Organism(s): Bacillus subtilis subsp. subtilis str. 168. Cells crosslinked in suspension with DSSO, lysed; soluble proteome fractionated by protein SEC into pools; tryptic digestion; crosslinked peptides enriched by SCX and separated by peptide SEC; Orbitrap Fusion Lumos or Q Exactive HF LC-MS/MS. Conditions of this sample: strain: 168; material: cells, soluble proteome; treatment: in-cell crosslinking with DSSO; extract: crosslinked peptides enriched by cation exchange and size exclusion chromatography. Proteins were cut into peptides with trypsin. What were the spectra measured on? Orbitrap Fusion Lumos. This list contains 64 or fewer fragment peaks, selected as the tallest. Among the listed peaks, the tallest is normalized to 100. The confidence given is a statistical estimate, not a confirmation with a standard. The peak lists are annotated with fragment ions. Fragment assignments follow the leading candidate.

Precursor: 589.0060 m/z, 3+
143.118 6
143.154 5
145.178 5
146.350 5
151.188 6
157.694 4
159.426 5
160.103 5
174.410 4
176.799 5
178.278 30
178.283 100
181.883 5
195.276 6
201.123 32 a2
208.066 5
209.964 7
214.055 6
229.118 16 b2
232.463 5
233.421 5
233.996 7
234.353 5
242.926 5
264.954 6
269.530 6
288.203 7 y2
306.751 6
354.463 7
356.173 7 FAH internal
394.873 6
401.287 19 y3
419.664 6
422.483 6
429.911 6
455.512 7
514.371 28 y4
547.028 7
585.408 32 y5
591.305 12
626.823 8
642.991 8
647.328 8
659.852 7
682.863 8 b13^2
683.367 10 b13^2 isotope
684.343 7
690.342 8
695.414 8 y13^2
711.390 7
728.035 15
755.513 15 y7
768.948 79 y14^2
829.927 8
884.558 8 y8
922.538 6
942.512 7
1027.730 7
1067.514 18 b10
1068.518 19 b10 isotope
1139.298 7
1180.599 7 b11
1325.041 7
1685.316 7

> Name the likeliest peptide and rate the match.
DIFAHPTVEGLALIIR (confidence 99%)

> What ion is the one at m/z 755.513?
That's y7 at m/z 755.513, in other words the last 7 residues (GLALIIR), charge 1+.

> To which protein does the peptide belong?
Plipastatin synthase subunit D (ppsD, P94459), residues 1023 to 1038.